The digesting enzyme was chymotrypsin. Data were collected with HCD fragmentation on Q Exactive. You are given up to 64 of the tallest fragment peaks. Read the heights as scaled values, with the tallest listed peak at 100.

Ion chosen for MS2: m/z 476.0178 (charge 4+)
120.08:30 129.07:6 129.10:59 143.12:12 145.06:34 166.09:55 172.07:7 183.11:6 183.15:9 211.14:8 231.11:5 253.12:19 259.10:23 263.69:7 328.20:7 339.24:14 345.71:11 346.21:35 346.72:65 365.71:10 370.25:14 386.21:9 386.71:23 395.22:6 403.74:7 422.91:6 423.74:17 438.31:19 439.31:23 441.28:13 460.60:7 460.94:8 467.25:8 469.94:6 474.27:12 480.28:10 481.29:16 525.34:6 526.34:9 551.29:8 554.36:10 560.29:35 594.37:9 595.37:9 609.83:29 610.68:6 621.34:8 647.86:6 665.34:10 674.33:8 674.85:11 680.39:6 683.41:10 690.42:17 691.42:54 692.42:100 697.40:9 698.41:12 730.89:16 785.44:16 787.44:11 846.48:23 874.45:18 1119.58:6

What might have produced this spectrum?
AGAKIIEVGDTPKDRALF 0.99

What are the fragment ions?
166.09	y_1
621.34	y_5
846.48	y_7
423.74	y_7++
474.27	y_8++
1119.58	y_10
560.29	y_10++
609.83	y_11++
730.89	y_13++
787.44	y_14++
610.68	y_17+++
129.07	b_2
328.20	b_4
441.28	b_5
554.36	b_6
683.41	b_7
551.29	y_10-H2O++
665.34	y_12-H2O++
370.25	GAKI internal
120.08	immonium F

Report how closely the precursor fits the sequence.
The theoretical m/z is 476.0177, which gives an error of +0.1 ppm.

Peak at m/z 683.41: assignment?
At m/z 683.41: b_7, corresponding to the first 7 residues (AGAKIIE), charge 1+.

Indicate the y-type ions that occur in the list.
y1, y5, y7, y8, y10, y11, y13, y14 and y17.